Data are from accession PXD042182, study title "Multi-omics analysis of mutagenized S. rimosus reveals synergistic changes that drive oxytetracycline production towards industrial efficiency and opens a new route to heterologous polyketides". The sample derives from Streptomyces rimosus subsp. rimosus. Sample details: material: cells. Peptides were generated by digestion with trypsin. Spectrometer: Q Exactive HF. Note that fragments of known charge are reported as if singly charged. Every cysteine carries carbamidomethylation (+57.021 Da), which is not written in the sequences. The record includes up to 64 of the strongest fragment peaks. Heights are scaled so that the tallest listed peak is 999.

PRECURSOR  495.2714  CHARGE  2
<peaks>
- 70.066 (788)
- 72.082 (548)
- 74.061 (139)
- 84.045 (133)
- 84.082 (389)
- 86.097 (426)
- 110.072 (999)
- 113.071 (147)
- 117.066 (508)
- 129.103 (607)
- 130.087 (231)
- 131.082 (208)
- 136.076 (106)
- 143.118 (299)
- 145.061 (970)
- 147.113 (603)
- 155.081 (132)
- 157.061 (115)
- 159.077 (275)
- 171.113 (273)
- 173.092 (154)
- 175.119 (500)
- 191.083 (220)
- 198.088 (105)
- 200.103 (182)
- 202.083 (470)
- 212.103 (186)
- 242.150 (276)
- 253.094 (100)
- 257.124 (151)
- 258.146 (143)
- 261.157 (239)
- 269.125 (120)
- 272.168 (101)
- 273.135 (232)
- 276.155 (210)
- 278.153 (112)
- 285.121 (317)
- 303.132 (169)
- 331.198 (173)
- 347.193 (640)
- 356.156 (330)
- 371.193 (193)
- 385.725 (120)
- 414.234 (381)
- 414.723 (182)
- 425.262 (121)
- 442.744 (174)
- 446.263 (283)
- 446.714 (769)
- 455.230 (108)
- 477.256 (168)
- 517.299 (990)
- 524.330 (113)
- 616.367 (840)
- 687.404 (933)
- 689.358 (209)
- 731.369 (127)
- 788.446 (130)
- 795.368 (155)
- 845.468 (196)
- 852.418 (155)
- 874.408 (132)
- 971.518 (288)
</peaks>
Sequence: SGGTAVAVAEK (0.90)
Precursor mass error: +9.4 ppm | Backbone bonds with an ion: 9 of 10 | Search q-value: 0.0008 | From protein: Threonine synthase (thrC1, A0ABY3YSP5) | Protein positions: 332-342 | Species: Streptomyces rimosus | Observed mass: 988.528 Da | Residues the ladder does not order: S1-G2
Identified fragments:
m/z 147.113: y1
m/z 276.155: y2
m/z 347.193: y3
m/z 446.263: y4
m/z 517.299: y5
m/z 616.367: y6
m/z 687.404: y7
m/z 788.446: y8
m/z 845.468: y9
m/z 145.061: b2
m/z 202.083: b3
m/z 303.132: b4
m/z 129.103: y1-H2O
m/z 130.087: y1-NH3
m/z 258.146: y2-H2O
m/z 385.725: y8-H2O^2
m/z 414.234: y9-H2O^2
m/z 414.723: y9-NH3^2
m/z 442.744: y10-H2O^2
m/z 285.121: b4-H2O
m/z 356.156: b5-H2O
m/z 455.230: b6-H2O
m/z 117.066: a2
m/z 131.082: int(GT-CO)
m/z 143.118: int(AV-CO)
m/z 155.081: int(TA-H2O)
m/z 159.077: int(GT)
m/z 171.113: int(AV)
m/z 173.092: int(TA)
m/z 242.150: int(AVA)
m/z 371.193: int(AVAE)
m/z 72.082: immonium V
m/z 74.061: immonium T
m/z 84.045: immonium E-H2O
m/z 84.082: immonium K-NH3